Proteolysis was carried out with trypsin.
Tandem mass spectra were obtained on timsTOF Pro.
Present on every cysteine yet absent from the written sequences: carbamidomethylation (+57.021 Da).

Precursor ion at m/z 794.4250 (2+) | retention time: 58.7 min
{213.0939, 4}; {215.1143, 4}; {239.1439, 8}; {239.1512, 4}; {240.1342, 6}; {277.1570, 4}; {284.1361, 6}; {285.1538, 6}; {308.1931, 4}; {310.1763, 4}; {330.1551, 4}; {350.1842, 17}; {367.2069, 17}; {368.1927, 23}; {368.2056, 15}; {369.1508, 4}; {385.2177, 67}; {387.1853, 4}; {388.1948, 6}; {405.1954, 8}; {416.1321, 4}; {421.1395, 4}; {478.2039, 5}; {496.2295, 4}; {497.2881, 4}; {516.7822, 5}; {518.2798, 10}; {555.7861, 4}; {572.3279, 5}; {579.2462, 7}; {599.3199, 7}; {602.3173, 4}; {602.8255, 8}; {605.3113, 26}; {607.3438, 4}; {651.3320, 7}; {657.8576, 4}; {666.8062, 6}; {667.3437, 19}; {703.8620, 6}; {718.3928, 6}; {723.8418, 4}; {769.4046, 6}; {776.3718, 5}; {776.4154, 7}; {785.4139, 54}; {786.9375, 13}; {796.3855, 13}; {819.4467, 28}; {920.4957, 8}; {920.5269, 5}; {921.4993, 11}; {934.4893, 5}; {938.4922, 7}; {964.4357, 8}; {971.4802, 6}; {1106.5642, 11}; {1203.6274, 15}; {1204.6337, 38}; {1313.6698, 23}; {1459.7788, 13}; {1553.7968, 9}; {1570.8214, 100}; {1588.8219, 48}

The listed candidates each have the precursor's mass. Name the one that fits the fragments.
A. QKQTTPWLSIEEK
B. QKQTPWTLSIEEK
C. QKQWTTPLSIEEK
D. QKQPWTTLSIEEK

Best fit: D
Matched fragment ions of the b and y series: 8 for A, 10 for B, 8 for C and 12 for D.

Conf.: secure, 99%
Peak annotations: [(405.1954, "y3+"), (518.2798, "y4+"), (605.3113, "y5+"), (718.3928, "y6+"), (819.4467, "y7+"), (920.4957, "y8+"), (1106.5642, "y9+"), (1203.6274, "y10+"), (602.3173, "y10++"), (1459.7788, "y12+"), (385.2177, "b3+"), (769.4046, "b6+"), (387.1853, "y3-H2O+"), (1313.6698, "y11-H2O+"), (239.1512, "b2-H2O+"), (240.1342, "b2-NH3+"), (367.2069, "b3-H2O+"), (368.1927, "b3-NH3+"), (651.3320, "b5-NH3+"), (785.4139, "parent-H2O++"), (284.1361, "internal PW"), (599.3199, "internal PWTTL")]